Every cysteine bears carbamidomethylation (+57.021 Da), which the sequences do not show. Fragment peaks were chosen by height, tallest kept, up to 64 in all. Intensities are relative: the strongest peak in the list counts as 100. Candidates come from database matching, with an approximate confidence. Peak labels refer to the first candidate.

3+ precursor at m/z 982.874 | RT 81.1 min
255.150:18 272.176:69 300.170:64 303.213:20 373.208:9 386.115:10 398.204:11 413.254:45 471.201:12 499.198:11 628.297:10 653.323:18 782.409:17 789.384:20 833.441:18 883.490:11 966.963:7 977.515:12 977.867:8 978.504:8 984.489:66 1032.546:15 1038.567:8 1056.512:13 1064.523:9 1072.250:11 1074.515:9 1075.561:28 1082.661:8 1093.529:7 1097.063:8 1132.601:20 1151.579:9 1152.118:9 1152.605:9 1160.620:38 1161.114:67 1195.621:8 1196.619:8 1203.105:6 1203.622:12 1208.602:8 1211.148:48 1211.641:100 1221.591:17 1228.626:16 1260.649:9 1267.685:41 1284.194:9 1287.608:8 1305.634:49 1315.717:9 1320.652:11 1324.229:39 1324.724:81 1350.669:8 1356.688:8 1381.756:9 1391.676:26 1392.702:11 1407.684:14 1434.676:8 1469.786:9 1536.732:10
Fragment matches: 272.18 -> a2; 300.17 -> b2; 303.21 -> y2; 413.25 -> b3; 1075.56 -> y19^2+; 1152.12 -> y21-NH3^2+; 1160.62 -> y21^2+; 1161.11 -> y21^2+ isotope; 1211.15 -> y22^2+; 1211.64 -> y22^2+ isotope; 1267.69 -> y23^2+; 1315.72 -> y24-NH3^2+; 1324.23 -> y24^2+; 1324.72 -> y24^2+ isotope
Proposed sequence: WLLLTGISAQQNRVVGAMQLYSVDRK
Est. probability: 0.60
Lower-ranked matches: none found
Neutral mass: 2945.600 Da

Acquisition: The sample was prepared from Homo sapiens. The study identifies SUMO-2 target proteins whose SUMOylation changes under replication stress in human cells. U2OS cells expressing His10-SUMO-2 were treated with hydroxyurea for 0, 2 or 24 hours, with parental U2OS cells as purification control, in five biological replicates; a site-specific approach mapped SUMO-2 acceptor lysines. Recorded for this sample: strain: U2OS; treatment: hydroxyurea; time: 24 h; extract: His10-SUMO-2 conjugate purification (denaturing). Proteins were subjected to digestion with trypsin. Acquired with HCD fragmentation.